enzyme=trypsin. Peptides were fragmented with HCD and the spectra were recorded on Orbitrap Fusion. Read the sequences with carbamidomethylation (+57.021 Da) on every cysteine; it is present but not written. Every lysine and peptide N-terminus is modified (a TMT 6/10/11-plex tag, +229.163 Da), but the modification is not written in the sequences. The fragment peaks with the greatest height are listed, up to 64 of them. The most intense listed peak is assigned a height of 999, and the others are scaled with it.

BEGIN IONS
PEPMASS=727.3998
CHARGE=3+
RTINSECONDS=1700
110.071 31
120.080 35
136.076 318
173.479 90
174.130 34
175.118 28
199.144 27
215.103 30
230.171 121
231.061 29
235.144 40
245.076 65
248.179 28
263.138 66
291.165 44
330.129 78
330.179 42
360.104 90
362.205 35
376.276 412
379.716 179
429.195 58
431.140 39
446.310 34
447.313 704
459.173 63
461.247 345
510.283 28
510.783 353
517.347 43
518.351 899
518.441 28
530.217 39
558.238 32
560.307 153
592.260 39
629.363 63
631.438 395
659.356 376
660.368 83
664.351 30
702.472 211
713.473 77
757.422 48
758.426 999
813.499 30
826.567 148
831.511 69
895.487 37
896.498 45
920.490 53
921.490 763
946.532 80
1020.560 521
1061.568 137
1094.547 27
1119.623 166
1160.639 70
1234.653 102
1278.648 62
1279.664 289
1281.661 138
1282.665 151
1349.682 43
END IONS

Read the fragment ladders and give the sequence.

The precursor, m/z 727.3998 with charge state 3+, has neutral mass 2179.178 Da.

y ions read from the C-terminal end; the starting point is water plus a proton (19.018):
y1 376.276: +357.258 = K(+229.16)
y2 447.313: +71.037 = A
y3 518.351: +71.038 = A
y4 631.438: +113.087 = L/I
y5 702.472: +71.034 = A
y6 831.511: +129.039 = E
y8 1061.568: +230.057 = possibly D + D
y9 1160.639: +99.071 = V
End of the y ladder to MH+: 1019.55 = a stretch that the mass alone does not identify

b series | from N-terminus | start H+ (1.007):
b 659.356: +658.349 = a stretch that the mass alone does not identify
b 758.426: +99.070 = V
b 921.490: +163.064 = Y
b 1020.560: +99.070 = V
b 1119.623: +99.063 = V
b 1234.653: +115.030 = D
b 1349.682: +115.029 = D

Partial sequence: (658.349 Da)VYVVDDEALAAK. Each L may be isoleucine.

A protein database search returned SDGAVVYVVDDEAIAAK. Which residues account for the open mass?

658.349: [TMT6plex]-SDGAV, 658.349 by calculation
Total: 2179.178 Da calculated, 2179.178 Da from the precursor.

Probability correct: 99%
Explained peaks:
  758.426 b_6
  518.351 y_3
  921.490 b_7
  447.313 y_2
  1020.560 b_8
  376.276 y_1
  631.438 y_4
  659.356 b_5
  136.076 imm Y
  702.472 y_5
  1119.623 b_9
  1061.568 y_8
  230.171 intact tag
  1234.653 b_10
  360.104 int. DDE
  330.129 int. VDD
  1160.639 y_9
  831.511 y_6
  263.138 int. VY
  245.076 int. DE
  459.173 int. VDDE
  429.195 int. VVDD
  1349.682 b_11
  235.144 int. VY-CO
  431.140 int. DDEA
  362.205 int. VVY
  813.499 y_6-H2O
  215.103 int. VD
  231.061 int. DD
  199.144 int. VV